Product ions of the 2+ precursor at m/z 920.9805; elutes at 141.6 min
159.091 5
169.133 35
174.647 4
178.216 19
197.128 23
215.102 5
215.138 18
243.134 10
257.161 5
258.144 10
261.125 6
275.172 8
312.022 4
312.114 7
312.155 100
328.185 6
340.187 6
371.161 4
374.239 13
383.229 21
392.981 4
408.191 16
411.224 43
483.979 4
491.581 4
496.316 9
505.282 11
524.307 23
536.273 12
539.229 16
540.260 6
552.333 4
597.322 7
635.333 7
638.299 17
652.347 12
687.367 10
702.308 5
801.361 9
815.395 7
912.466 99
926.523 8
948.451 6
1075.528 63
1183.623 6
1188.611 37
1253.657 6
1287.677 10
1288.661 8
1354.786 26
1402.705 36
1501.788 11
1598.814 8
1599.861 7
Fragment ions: 275.172 is y2 +QK, 374.239 is y3 +V, 505.282 is y4 +M, 652.347 is y5 +F, 912.466 is y7 +PY, 1075.528 is y8 +Y, 1188.611 is y9 +L, 1287.677 is y10 +V, 1402.705 is y11 +D, 1501.788 is y12 +V, 1598.814 is y13 +P, 243.134 is b2 +EL, 340.187 is b3 +P, 257.161 is y2-H2O, 258.144 is y2-NH3, 536.273 is b5-H2O, 635.333 is b6-H2O, 215.138 is a2, 169.133 is internal PV-CO, 197.128 is internal PV, 215.102 is internal VD, 261.125 is internal YP, 312.155 is internal PVD, 328.185 is internal DVL, 408.191 is internal PYF, 411.224 is internal PVDV, 524.307 is internal PVDVL, 539.229 is internal PYFM, 638.299 is internal PYFMV, 687.367 is internal PVDVLY
Rank 1: ELPVDVLYPYFMVQK (high, 99%)
Elemental formula: C89H133N17O23S | Theoretical neutral mass: 1839.9481 Da | Precursor error: -0.9 ppm | Matched intensity: 78% | Bonds covered: 11 of 14 | Protein match: 2-hydroxyacyl-CoA lyase 2 (ILVBL, A1L0T0) | Protein positions: 207-221 | Organism: Homo sapiens | Neutral mass: 1839.946 Da | Residues whose order the peaks leave open: E1-L2, P9-Y10, Q14-K15

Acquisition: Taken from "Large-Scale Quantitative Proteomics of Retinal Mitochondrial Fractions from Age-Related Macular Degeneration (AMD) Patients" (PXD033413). This one is from Homo sapiens. Recorded for this sample: material: retinal pigment epithelium, organelle-enriched fraction; clinical group: no AMD (Minnesota Grading System stage 1). Cleavage enzyme: trypsin. Instrument = Orbitrap Fusion Lumos.